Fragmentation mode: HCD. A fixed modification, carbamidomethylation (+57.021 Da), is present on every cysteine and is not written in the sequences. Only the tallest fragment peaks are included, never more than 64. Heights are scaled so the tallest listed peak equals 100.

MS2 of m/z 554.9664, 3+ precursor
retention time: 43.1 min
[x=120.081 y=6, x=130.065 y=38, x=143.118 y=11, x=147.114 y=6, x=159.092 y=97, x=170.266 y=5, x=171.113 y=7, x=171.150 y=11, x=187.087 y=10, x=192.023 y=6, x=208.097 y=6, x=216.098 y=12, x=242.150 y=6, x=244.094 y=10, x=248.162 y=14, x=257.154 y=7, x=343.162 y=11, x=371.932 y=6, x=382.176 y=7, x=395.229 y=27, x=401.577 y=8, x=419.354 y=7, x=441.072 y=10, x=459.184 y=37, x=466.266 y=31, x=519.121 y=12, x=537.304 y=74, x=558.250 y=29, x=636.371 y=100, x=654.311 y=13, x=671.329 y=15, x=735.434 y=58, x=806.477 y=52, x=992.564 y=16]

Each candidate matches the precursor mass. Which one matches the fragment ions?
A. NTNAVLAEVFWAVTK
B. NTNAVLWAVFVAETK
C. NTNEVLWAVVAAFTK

Answer: C, NTNEVLWAVVAAFTK. Counting the matched b and y ions gives 3 for A, 3 for B and 13 for C.

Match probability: 99%
Identified fragments:
120.08  F immonium
143.12  internal AV-CO
147.11  y1
159.09  W immonium
171.11  internal AV
216.10  b2
242.15  internal VAA
244.09  internal NE
248.16  y2
343.16  internal NEV
395.23  y3
459.18  b4
466.27  y4
537.30  y5
558.25  b5
636.37  y6
654.31  b6-NH3
671.33  b6
735.43  y7
806.48  y8
992.56  y9